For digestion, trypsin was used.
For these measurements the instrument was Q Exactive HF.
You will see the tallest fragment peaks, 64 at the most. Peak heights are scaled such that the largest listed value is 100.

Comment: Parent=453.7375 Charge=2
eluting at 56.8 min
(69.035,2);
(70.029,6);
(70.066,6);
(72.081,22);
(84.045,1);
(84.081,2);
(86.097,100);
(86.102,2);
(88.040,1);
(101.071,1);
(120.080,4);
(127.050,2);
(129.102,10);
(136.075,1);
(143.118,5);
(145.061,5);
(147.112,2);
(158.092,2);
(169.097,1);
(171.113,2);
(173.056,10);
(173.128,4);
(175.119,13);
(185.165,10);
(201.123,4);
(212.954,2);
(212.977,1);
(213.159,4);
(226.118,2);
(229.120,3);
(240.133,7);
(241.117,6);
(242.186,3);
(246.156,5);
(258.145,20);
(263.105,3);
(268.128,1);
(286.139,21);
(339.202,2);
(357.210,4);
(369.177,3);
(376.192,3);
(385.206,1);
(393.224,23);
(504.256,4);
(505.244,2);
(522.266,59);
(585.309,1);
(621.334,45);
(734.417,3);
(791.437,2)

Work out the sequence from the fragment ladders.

A neutral mass of 905.460 Da follows from the precursor at m/z 453.7375 with charge 2+.

Here is the y series, read from the C-terminus and starting from water plus a proton (19.018):
y1 175.119: +156.101 = R
y2 246.156: +71.037 = A
y3 393.224: +147.068 = F
y4 522.266: +129.042 = E
y5 621.334: +99.068 = V
y6 734.417: +113.083 = L/I
y7 791.437: +57.020 = G
Delta (MH+ - last y): 115.03 = tentatively D

b ladder, read from the N-terminal end, beginning with a proton (1.007):
b2 173.056: +172.049 = a gap (could be D + G, in either order)
b3 286.139: +113.083 = L/I
b4 385.206: +99.067 = V

Putting the steps together: [gap 115.03]GLVEFAR. This is not a full sequence. Any L could be I.

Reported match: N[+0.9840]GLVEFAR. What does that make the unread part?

The gap of 115.03 is N[+0.9840], calculated 115.027.
The peptide's calculated mass is 905.461 Da.

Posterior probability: 0.99
Marked peaks: 175.119 is y1+ | 246.156 is y2+ | 393.224 is y3+ | 522.266 is y4+ | 621.334 is y5+ | 734.417 is y6+ | 791.437 is y7+ | 173.056 is b2+ | 286.139 is b3+ | 385.206 is b4+ | 158.092 is y1-NH3+ | 504.256 is y4-H2O+ | 505.244 is y4-NH3+ | 268.128 is b3-H2O+ | 88.040 is a1+ | 145.061 is a2+ | 258.145 is a3+ | 357.210 is a4+ | 143.118 is internal-GL-CO | 171.113 is internal-GL | 185.165 is internal-LV-CO | 201.123 is internal-VE-CO | 213.159 is internal-LV | 229.120 is internal-VE | 72.081 is imm V | 84.045 is imm E-H2O | 86.097 is imm L/I | 120.080 is imm F